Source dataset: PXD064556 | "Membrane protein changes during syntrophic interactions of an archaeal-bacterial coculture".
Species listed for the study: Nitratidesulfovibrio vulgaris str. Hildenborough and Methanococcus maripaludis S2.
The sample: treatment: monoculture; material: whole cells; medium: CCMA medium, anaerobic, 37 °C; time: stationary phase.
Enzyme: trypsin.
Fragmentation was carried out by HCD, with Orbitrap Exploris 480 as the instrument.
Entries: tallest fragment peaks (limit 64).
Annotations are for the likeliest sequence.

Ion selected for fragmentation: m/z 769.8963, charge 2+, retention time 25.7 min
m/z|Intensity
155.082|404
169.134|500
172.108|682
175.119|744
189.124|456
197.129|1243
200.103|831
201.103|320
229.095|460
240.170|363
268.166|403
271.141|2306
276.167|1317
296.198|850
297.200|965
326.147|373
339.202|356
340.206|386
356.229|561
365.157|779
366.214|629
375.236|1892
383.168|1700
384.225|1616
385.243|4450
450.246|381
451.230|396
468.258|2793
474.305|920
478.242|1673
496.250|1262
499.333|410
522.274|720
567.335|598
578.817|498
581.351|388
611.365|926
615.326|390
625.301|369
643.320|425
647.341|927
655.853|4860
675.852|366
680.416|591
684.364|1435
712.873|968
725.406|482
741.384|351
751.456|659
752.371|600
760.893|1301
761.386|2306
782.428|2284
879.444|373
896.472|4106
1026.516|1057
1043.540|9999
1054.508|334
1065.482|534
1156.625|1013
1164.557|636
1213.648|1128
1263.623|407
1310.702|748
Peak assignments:
m/z 175.119: y1 +R
m/z 276.167: y2 +T
m/z 375.236: y3 +V
m/z 474.305: y4 +V
m/z 611.365: y5 +H
m/z 725.406: y6 +N
m/z 782.428: y7 +G
m/z 896.472: y8 +N
m/z 1043.540: y9 +F
m/z 522.274: y9^2
m/z 1156.625: y10 +I
m/z 578.817: y10^2
m/z 1213.648: y11 +G
m/z 1310.702: y12 +P
m/z 655.853: y12^2
m/z 684.364: y13^2 +G
m/z 712.873: y14^2 +G
m/z 741.384: y15^2 +G
m/z 229.095: b4
m/z 326.147: b5 +P
m/z 383.168: b6 +G
m/z 496.250: b7 +I
m/z 643.320: b8 +F
m/z 1065.482: b12
m/z 1164.557: b13 +V
m/z 1263.623: b14 +V
m/z 879.444: y8-NH3
m/z 1026.516: y9-NH3
m/z 647.341: y12-NH3^2
m/z 675.852: y13-NH3^2
m/z 365.157: b6-H2O
m/z 478.242: b7-H2O
m/z 468.258: a7
m/z 615.326: a8
m/z 760.893: prec-H2O^2
m/z 761.386: prec-NH3^2
m/z 155.082: internal GP
m/z 268.166: internal PGI
m/z 450.246: internal NHVV
Best match: GGGGPGIFNGNHVVTR
Estimated confidence: 99%
Runners-up: none in contention
PTMs: none
Elemental formula: C66H103N23O20
Calculated mass: 1537.7750 Da
Precursor mass error: +2.0 ppm
Explained intensity: 72%
Measured neutral mass: 1537.778 Da
Order not fixed by the main ion series: none